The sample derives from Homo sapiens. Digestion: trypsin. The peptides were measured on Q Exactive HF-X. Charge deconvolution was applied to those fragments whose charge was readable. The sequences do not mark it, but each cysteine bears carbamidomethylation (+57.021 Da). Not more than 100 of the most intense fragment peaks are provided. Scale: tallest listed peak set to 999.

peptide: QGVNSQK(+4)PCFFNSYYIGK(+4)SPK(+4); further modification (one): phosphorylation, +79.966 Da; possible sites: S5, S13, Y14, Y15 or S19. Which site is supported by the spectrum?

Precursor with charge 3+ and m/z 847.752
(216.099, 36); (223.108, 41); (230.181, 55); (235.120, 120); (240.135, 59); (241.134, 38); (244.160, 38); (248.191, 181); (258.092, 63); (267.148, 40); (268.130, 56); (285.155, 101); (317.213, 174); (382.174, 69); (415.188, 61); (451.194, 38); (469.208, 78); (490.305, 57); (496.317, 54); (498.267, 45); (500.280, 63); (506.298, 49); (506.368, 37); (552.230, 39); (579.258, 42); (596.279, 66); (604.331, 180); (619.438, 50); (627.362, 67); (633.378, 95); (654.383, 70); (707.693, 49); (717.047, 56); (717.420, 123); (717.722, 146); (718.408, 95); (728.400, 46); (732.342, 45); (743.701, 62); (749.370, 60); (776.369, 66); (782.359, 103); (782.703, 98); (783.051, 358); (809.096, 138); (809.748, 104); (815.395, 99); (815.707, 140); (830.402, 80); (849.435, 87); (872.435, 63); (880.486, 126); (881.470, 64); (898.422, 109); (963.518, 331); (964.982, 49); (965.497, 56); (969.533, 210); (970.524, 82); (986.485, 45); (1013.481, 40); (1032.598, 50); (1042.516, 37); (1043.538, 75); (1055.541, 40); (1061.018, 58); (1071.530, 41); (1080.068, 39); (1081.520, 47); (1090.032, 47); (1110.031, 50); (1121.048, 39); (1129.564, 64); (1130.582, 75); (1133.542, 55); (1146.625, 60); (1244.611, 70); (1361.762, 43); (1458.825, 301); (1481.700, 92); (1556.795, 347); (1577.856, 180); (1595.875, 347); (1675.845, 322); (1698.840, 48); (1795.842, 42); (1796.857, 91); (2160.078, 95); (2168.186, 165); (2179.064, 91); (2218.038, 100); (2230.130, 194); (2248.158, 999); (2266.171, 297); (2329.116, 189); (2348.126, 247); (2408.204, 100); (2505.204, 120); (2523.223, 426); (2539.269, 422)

Looking at y3 at 415.188, y5 at 604.331 and y6 at 717.420, the match is with S19, not with Y15. S19, not Y14, is consistent with y5 at 604.331, y6 at 717.420 and y7 at 880.486. Putting the modification on S19 matches y5 at 604.331, y6 at 717.420 and y7 at 880.486; putting it on S13 does not. Modification site S19, peptide QGVNSQK(+4)PCFFNSYYIGK(+4)S(ph)PK(+4).

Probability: 99%
Assignments: {"y2-H2O": 230.181, "y2": 248.191, "b3-H2O": 267.148, "b3-NH3": 268.130, "b3": 285.155, "y3-H3PO4": 317.213, "b4-NH3": 382.174, "y3": 415.188, "b5-NH3": 469.208, "b6-H2O": 596.279, "y5": 604.331, "y6-H3PO4": 619.438, "y6": 717.420, "b7-H2O": 728.400, "y14-H3PO4++": 849.435, "y7": 880.486, "y14++": 898.422, "b9-NH3": 986.485, "y9-H3PO4": 1032.598, "y8": 1043.538, "y18-H3PO4++": 1080.068, "y9": 1130.582, "b10-NH3": 1133.542, "y10-H3PO4": 1146.625, "y10": 1244.611, "b13-NH3": 1481.700, "y14": 1795.842}